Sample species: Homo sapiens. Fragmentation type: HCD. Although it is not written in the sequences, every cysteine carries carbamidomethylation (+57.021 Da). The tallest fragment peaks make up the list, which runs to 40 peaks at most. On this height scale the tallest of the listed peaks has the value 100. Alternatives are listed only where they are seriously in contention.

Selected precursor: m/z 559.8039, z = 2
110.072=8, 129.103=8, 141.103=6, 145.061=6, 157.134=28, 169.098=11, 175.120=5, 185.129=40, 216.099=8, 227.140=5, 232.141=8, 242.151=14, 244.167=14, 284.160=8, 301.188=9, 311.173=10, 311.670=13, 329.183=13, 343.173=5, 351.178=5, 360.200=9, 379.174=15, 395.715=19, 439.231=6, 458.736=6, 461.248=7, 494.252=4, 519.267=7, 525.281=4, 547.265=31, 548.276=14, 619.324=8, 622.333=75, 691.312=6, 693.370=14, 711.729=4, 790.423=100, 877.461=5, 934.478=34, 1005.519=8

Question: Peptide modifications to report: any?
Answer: Negative.

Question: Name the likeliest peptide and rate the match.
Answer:
1) LAGSPAPSGHPK [99%]

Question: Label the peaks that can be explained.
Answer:
110.07 → immonium H
129.10 → y1-H2O
141.10 → internal PA-CO
145.06 → internal GS
157.13 → a2
169.10 → internal PA
185.13 → b2
216.10 → internal AGS
227.14 → y2-NH3
242.15 → b3
244.17 → y2
301.19 → a4
311.17 → b4-H2O
311.67 → y6^2
329.18 → b4
379.17 → internal PSGH
395.72 → y8^2
439.23 → y9^2
458.74 → y10-H2O^2
494.25 → y11-H2O^2
525.28 → y5
547.27 → internal PAPSGH
622.33 → y6
693.37 → y7
790.42 → y8
877.46 → y9
934.48 → y10
1005.52 → y11

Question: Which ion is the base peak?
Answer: The annotation at m/z 790.423 is y8, which stands for the last 8 residues (PAPSGHPK), charge 1+.